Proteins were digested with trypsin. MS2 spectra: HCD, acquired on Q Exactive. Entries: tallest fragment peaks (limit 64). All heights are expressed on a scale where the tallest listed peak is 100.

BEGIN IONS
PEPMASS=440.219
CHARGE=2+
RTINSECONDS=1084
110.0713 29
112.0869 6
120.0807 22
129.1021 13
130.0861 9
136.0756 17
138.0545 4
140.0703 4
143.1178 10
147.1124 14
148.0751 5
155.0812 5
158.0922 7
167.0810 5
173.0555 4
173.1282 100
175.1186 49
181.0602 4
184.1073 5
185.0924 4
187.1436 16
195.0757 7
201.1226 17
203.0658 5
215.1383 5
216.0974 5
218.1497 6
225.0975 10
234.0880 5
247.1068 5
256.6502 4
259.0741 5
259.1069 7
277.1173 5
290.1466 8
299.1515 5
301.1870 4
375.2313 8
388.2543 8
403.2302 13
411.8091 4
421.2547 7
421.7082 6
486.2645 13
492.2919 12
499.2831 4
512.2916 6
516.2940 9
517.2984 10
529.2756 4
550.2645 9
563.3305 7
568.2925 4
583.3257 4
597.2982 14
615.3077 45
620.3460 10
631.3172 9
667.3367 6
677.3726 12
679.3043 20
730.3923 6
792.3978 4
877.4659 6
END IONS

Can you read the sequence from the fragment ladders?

Converting the precursor at m/z 440.219 (2+) to neutral mass gives 878.423 Da.

Series: y; read from: C-terminus; start: water plus a proton (19.018):
y1 175.1186: +156.1008 = R
y2 290.1466: +115.0280 = D
y3 403.2302: +113.0836 = L/I
y4 550.2645: +147.0343 = M(+15.99)
y5 679.3043: +129.0398 = E
y6 792.3978: +113.0935 = L/I
Step from the last y ion to MH+: 87.03 = S

Match = SLEM[Oxidation]LDR, mass (calc.) = 878.417 Da. Caveat: nothing in these steps tells L from I.

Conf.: high, 90%
Fragment ions: 175.1186 y1; 290.1466 y2; 403.2302 y3; 550.2645 y4; 679.3043 y5; 792.3978 y6; 201.1226 b2; 158.0922 y1-NH3; 486.2645 y4-CH4SO; 615.3077 y5-CH4SO; 173.1282 a2; 112.0869 imm. R-NH3